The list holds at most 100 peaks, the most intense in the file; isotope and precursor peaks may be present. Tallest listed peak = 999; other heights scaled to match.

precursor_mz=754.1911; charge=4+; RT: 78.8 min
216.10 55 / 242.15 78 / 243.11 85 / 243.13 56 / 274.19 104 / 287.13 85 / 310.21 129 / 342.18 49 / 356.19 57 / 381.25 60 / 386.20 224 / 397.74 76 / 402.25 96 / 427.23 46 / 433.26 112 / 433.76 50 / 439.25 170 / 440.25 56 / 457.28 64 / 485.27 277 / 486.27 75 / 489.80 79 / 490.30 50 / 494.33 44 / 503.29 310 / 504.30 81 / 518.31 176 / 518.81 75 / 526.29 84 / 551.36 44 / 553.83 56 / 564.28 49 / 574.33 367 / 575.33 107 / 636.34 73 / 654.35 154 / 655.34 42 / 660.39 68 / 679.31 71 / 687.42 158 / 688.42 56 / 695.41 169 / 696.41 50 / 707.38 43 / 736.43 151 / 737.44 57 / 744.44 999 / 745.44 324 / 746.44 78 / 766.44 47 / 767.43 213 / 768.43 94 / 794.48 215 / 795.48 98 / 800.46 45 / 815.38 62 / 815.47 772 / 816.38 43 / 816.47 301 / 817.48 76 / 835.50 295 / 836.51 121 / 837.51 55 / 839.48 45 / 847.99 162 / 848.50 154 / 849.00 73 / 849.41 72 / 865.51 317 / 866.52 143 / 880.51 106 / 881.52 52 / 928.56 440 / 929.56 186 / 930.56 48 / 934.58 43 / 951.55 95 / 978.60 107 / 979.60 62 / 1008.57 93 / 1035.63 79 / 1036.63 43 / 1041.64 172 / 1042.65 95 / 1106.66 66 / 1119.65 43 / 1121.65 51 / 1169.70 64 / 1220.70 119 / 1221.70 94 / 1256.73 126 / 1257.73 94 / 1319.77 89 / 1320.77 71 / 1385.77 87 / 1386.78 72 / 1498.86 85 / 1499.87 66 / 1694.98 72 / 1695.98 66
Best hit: VTGQVPLVALGANVPVLESQLLAGLATQVR (very high, 99%)
Mods: none
Molecular formula: C135H233N37O40
Explained intensity: 77%
Backbone bonds with an ion: 23 of 29
Taxon: Cupriavidus necator
Measured neutral mass: 3012.735 Da
Order taken from the database: V1-Q4, P6-L7, P15-V16, V29-R30
Fragment ions:
internal SQ	216.10
internal QL	242.15
internal GAN	243.11
internal LE	243.13
y2	274.19
internal TGQ	287.13
internal VPL	310.21
internal GANV	342.18
internal LGAN	356.19
internal PLVA	381.25
b4	386.20
y3	402.25
internal PVLE	439.25
internal PVLE 13C	440.25
a5	457.28
b5	485.27
b5 13C	486.27
internal PLVAL	494.33
y4	503.29
y4 13C	504.30
internal PLVALG	551.36
y5	574.33
y5 13C	575.33
internal PVLESQ	654.35
y6	687.42
y6 13C	688.42
b7	695.41
b7 13C	696.41
y7	744.44
y7 13C	745.44
y7 13C2	746.44
b8	794.48
b8 13C	795.48
y8	815.47
y8 13C	816.47
y8 13C2	817.48
a9	837.51
y16-NH3^2	839.48
y16^2	847.99
y16^2 13C	848.50
y16^2 13C2	849.00
b9	865.51
b9 13C	866.52
y9	928.56
y9 13C	929.56
y9 13C2	930.56
b10	978.60
b10 13C	979.60
b11	1035.63
b11 13C	1036.63
y10	1041.64
y10 13C	1042.65
b12	1106.66
y11	1169.70
b13	1220.70
b13 13C	1221.70
y12	1256.73
y12 13C	1257.73
b14	1319.77
b14 13C	1320.77
y13	1385.77
y13 13C	1386.78
y14	1498.86
y14 13C	1499.87
y16	1694.98
y16 13C	1695.98

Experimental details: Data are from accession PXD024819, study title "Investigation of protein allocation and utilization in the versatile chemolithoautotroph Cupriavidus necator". Sample origin: Cupriavidus necator H16. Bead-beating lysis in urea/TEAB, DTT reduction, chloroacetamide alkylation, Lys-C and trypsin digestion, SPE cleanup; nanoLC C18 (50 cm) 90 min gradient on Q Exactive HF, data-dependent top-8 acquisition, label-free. Sample conditions: strain: H16 (DSM 428); genome: GCA_000009285.2; material: whole cells; setting: chemostat steady state; medium: minimal medium, ammonium limitation (fructose carbon source); dilution rate: 0.25 per hour. Protease for the digest: trypsin. Fragment spectra were generated by HCD and measured on Q Exactive HF.